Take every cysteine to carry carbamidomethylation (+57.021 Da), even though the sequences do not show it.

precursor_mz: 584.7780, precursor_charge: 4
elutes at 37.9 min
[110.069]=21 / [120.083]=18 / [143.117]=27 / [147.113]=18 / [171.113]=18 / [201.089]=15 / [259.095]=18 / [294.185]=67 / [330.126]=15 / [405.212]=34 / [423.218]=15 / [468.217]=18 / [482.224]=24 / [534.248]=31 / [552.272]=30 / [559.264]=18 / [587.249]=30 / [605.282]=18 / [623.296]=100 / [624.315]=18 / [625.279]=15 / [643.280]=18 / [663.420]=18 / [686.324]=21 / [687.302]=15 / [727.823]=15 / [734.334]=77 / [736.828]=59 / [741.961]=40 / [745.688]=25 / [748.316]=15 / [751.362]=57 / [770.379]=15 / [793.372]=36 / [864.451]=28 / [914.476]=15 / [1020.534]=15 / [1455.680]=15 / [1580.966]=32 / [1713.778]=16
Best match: TSFNHFDKDHSGVLQAEEFK (confidence 0.99)
Intensity explained: 71%
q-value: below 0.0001
Precursor neutral mass: 2335.083 Da
Annotation: 147.113 -> y1, 294.185 -> y2, 423.218 -> y3, 552.272 -> y4, 623.296 -> y5, 751.362 -> y6, 864.451 -> y7, 1020.534 -> y9, 745.688 -> y19+++, 587.249 -> b5, 734.334 -> b6, 687.302 -> b12++, 736.828 -> b13++, 793.372 -> b14++, 1713.778 -> b15, 405.212 -> y3-H2O, 534.248 -> y4-H2O, 605.282 -> y5-H2O, 727.823 -> b13-H2O++, 559.264 -> a5, 259.095 -> int EE, 468.217 -> int KDHS, 110.069 -> imm H, 120.083 -> imm F

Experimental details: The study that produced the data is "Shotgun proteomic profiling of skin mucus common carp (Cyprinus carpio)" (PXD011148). In terms of species, the sample is from Cyprinus carpio. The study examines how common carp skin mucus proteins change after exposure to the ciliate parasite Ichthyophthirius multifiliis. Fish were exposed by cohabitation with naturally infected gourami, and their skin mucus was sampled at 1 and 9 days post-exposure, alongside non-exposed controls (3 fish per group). Sample conditions: material: skin mucus; treatment: Ichthyophthirius multifiliis exposure by cohabitation; time: 1 day post-exposure; group: exposed 1 day. Proteolysis: trypsin. These spectra were measured on TripleTOF 5600.